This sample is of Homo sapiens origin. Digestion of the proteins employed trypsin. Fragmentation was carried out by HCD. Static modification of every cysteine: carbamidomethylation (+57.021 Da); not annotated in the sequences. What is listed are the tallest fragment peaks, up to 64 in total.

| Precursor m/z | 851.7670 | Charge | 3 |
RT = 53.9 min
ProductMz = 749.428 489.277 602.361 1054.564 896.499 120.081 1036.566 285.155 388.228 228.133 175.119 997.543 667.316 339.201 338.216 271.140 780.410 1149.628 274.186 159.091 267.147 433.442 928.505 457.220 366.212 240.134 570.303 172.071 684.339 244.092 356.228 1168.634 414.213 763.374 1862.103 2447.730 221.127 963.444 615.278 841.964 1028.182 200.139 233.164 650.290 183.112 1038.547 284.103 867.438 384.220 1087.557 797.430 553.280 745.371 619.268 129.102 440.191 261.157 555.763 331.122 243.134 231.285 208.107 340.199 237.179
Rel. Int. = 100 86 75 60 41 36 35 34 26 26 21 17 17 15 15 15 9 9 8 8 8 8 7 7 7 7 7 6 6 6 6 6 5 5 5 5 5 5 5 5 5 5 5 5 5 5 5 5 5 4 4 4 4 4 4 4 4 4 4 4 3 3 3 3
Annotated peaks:
| m/z | ion |
|---|---|
| 175.119 | y1+ +R |
| 274.186 | y2+ +V |
| 388.228 | y3+ +N |
| 489.277 | y4+ +T |
| 602.361 | y5+ +I |
| 749.428 | y6+ +F |
| 896.499 | y7+ +F |
| 997.543 | y8+ +T |
| 1054.564 | y9+ +G |
| 228.133 | b2+ +IN |
| 285.155 | b3+ +G |
| 384.220 | b4+ +V |
| 570.303 | b5+ +W |
| 684.339 | b6+ +N |
| 797.430 | b7+ +L |
| 1149.628 | y10-H2O+ |
| 267.147 | b3-H2O+ |
| 366.212 | b4-H2O+ |
| 553.280 | b5-NH3+ |
| 667.316 | b6-NH3+ |
| 867.438 | b8-NH3+ |
| 200.139 | a2+ |
| 356.228 | a4+ |
| 172.071 | NG internal |
| 233.164 | FI-CO internal |
| 244.092 | DQ internal |
| 261.157 | FI internal |
| 271.140 | NGV internal |
| 331.122 | SDQ internal |
| 414.213 | WNL internal |
| 457.220 | NGVW internal |
| 120.081 | Imm-F |
| 159.091 | Imm-W |
Call: INGVWNLSSDQGNLGTFFITNVR via the M+1 peak - 90%
Modified residues: none
Theoretical neutral mass: 2551.2819 Da
Intensity explained: 77%
From protein: BBSome complex member BBS5 (BBS5, Q8N3I7)
Protein's organism: Homo sapiens
Observed mass: 2552.279 Da (M+1 peak)